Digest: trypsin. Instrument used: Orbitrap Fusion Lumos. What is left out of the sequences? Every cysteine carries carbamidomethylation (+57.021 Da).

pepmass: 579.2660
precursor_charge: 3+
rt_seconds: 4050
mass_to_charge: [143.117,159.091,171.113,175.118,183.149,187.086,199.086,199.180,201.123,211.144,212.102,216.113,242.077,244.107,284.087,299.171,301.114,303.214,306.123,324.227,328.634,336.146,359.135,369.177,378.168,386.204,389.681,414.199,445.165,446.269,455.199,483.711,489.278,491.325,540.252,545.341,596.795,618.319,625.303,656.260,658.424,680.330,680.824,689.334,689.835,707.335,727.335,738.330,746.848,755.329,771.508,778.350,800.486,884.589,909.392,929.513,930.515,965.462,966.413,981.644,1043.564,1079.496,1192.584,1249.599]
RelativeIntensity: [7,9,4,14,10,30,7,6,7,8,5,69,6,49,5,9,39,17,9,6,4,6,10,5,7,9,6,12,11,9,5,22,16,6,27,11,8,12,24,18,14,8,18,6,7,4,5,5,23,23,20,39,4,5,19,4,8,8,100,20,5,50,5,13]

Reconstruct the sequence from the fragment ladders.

Precursor m/z = 579.2660, charge = 3+, neutral mass = 1734.776 Da.

For the y series, read from the C-terminus and start from water plus a proton (19.018):
y1 175.118: +156.100 = R
y2 303.214: +128.096 = K
y? 489.278: +186.064 = a gap that fits W, or A + D, or E + G (order open)
y? 618.319: +129.041 = E
y? 778.350: +160.031 = C(+57.02)
y? 909.392: +131.042 = M
y? 966.413: +57.021 = G
y? 1079.496: +113.083 = L/I
y? 1192.584: +113.088 = L/I
y? 1249.599: +57.015 = G
Mass difference, last y ion to MH+: 486.18 = residues not identified by this step

b ladder (N-terminus first), start = proton (1.007):
b2 244.107: +243.100 = a gap that fits D + Q, or E + N, or G + W (order open)
b3 359.135: +115.028 = D

b 359.135 plus y 1249.599 differs from the neutral mass plus two protons by 128.06 = Q

Result: [gap 243.100]DQGLLGMCE[gap 186.064]KR, incomplete where a mass is shown. Read L as L or I.

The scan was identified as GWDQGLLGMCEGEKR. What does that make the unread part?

GW weighs 243.101, for the gap of 243.100.
GE weighs 186.064, for the gap of 186.064.
The whole peptide comes to 1734.782 Da, against 1734.776 measured.

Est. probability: 0.99
Fragment matches: 966.413 y8; 216.113 a2; 1079.496 y9; 244.107 b2; 301.114 DQG internal; 778.350 y6; 540.252 y9++; 625.303 y11++; 746.848 y13++; 483.711 y8++; 909.392 y7; 680.824 y12-NH3++; 303.214 y2; 489.278 y4; 175.118 y1; 1249.599 y11; 618.319 y5; 414.199 DQGL internal; 359.135 b3; 299.171 QGL internal; 159.091 W immonium; 680.330 y12-H2O++; 596.795 y10++; 143.117 GL-CO internal; 689.835 y12++ M+1; 689.334 y12++; 389.681 y6++; 738.330 y13-NH3++; 455.199 y7++; 1192.584 y10; 171.113 GL internal